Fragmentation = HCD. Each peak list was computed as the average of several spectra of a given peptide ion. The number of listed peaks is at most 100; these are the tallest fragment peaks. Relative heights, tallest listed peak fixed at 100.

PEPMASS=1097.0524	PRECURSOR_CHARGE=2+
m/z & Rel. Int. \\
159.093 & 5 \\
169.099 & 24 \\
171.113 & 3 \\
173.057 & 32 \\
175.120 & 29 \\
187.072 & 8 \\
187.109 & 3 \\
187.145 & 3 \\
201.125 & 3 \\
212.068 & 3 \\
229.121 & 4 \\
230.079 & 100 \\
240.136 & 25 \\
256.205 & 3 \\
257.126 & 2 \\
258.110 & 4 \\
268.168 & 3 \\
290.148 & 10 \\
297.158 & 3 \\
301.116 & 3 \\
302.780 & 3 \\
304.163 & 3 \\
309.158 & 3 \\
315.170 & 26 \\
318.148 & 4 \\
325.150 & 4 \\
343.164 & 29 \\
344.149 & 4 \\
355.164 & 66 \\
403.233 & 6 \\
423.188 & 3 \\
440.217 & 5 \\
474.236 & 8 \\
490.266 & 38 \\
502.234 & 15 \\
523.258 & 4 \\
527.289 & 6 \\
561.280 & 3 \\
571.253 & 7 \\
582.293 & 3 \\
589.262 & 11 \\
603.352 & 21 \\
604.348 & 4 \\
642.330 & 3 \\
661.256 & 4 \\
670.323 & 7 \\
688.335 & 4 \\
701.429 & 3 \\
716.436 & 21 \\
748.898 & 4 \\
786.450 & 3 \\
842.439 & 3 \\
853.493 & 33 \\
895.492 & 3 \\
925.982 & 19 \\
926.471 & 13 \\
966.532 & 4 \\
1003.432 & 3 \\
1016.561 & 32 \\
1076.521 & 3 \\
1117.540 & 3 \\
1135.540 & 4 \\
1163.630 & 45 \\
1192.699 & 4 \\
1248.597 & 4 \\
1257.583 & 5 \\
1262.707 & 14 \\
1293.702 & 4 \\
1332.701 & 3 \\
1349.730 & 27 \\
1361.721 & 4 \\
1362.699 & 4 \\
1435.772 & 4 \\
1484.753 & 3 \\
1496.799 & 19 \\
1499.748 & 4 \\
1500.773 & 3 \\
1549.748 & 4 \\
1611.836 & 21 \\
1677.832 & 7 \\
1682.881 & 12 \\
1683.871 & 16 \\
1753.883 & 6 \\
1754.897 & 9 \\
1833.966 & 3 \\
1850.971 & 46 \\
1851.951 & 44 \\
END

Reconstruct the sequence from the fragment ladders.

A precursor at m/z 1097.0524 with charge 2+ means a neutral mass of 2192.090 Da.

y series, reading in from the C-terminus, initial value water plus a proton (19.018):
y1 175.120: +156.102 = R
y2 290.148: +115.028 = D
y3 403.233: +113.085 = L/I
y4 490.266: +87.033 = S
y5 603.352: +113.086 = L/I
y6 716.436: +113.084 = L/I
y7 853.493: +137.057 = H
y8 1016.561: +163.068 = Y
y9 1163.630: +147.069 = F
y10 1262.707: +99.077 = V
y11 1349.730: +87.023 = S
y12 1496.799: +147.069 = F
y13 1611.836: +115.037 = D
y14 1682.881: +71.045 = A
y16 1850.971: +168.090 = possibly A + P (order not shown)
End of the y ladder to MH+: 342.13 = a gap of unknown composition

b-ion series, N-terminus onward, starting at 1.007 (a proton):
b? 173.057: +172.050 = possibly D + G (order not shown)
b? 230.079: +57.022 = G
b? 343.164: +113.085 = L/I
b? 440.217: +97.053 = P
b? 582.293: +142.076 = maybe A + A

Given the precursor mass, the b ion at 440.217 and the y ion at 1682.881 break bonds that are 71.01 apart: A

Together the steps give {172.050}GLPAADFSVFYHLLSLDR, with each open stretch written as its mass. Mass does not tell L from I, so L stands for either.

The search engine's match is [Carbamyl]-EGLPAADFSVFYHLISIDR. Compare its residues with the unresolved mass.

The gap of 172.050 is [Carbamyl]-E, calculated 172.048.
Total: 2192.090 Da calculated, 2192.090 Da from the precursor.

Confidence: 99%
Ion assignments: 175.12 y_1, 290.15 y_2, 403.23 y_3, 490.27 y_4, 603.35 y_5, 716.44 y_6, 853.49 y_7, 1016.56 y_8, 1163.63 y_9, 1262.71 y_10, 1349.73 y_11, 1496.80 y_12, 748.90 y_12++, 1611.84 y_13, 1682.88 y_14, 1850.97 y_16, 925.98 y_16++, 173.06 b_1, 230.08 b_2, 343.16 b_3, 440.22 b_4, 582.29 b_6, 1332.70 y_11-NH3, 212.07 b_2-H2O, 325.15 b_3-H2O, 315.17 a_3, 169.10 internal-PA, 171.11 internal-GL, 187.07 internal-AD, 187.11 internal-SV, 201.13 internal-IS, 229.12 internal-ID, 240.14 internal-PAA, 258.11 internal-AAD, 268.17 internal-GLP, 355.16 internal-PAAD, 502.23 internal-PAADF, 561.28 internal-FYHL, 589.26 internal-PAADFS, 604.35 y_5 isotope, 926.47 y_16++ isotope, 1683.87 y_14 isotope, 1851.95 y_16 isotope